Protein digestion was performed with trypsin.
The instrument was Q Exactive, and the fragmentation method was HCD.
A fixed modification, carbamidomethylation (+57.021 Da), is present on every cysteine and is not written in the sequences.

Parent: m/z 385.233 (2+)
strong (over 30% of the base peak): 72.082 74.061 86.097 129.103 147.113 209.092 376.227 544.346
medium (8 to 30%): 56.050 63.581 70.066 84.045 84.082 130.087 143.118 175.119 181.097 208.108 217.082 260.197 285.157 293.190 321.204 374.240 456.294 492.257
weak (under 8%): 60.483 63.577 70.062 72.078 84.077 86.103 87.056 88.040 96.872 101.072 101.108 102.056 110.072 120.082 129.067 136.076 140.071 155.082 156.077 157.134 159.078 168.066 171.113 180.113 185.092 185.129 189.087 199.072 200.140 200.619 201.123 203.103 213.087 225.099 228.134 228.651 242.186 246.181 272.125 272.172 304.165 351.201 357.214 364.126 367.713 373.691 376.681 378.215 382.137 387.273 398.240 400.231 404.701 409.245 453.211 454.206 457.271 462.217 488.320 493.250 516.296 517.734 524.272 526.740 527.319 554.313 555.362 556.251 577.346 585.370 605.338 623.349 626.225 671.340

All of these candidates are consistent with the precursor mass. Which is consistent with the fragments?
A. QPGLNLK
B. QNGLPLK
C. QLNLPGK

Candidate A.

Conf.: 0.98
Ion assignments: 70.066: imm. P, 84.045: imm. Q-NH3, 84.082: imm. K-NH3, 86.097: imm. L/I, 87.056: imm. N, 101.072: a1, 101.108: imm. K, 129.103: y1-H2O, 130.087: y1-NH3, 143.118: int(GL-CO), 147.113: y1, 155.082: int(PG), 171.113: int(GL), 200.140: int(LN-CO), 208.108: b2-H2O, 209.092: b2-NH3, 228.134: int(LN), 242.186: y2-H2O, 260.197: y2, 285.157: int(GLN), 321.204: y6^2, 357.214: y3-NH3, 374.240: y3, 376.227: precursor-H2O^2, 378.215: b4-H2O, 398.240: int(GLNL), 492.257: b5-H2O, 527.319: y5-NH3, 544.346: y5, 605.338: b6-H2O, 623.349: b6